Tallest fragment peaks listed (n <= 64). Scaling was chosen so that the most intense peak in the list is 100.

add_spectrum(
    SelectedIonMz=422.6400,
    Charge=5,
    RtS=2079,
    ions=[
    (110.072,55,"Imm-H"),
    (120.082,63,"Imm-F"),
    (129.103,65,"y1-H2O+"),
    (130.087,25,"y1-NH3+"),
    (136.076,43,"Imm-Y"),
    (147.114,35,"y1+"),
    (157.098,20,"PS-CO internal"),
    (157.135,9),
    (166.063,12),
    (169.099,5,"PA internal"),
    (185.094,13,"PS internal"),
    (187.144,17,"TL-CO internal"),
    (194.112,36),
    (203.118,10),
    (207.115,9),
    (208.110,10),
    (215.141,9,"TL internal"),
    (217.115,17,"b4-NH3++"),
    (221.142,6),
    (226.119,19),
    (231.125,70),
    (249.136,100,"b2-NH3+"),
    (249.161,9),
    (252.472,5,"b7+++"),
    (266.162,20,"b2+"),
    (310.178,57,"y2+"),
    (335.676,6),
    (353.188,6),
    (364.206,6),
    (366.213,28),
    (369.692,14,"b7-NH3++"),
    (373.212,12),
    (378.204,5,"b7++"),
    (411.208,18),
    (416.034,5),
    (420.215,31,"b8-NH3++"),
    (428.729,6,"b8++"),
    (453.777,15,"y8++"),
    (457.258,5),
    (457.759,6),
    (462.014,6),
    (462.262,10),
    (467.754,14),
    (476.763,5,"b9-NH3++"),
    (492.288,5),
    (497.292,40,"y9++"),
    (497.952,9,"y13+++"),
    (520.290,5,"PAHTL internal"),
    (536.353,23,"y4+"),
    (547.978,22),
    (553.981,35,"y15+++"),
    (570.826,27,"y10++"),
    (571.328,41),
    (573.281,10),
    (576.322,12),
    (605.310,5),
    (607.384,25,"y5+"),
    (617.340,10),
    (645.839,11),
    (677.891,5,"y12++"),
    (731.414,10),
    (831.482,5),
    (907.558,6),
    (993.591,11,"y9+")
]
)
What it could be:
1) KHPSPAHTLFSGNKALLYK (confident, 99%)
Mods: none; Formula: C98H153N27O25; Calculated mass: 2108.1531 Da; Precursor mass error: +5.0 ppm; Intensity explained: 64%; Bond coverage: 12 of 18; Taxon: Homo sapiens; Order taken from the database: K1-H2, P3-S4, P5-A6, G12-K14

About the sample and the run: This one is from Homo sapiens. The peptides result from digestion with trypsin. Dissociation method: HCD.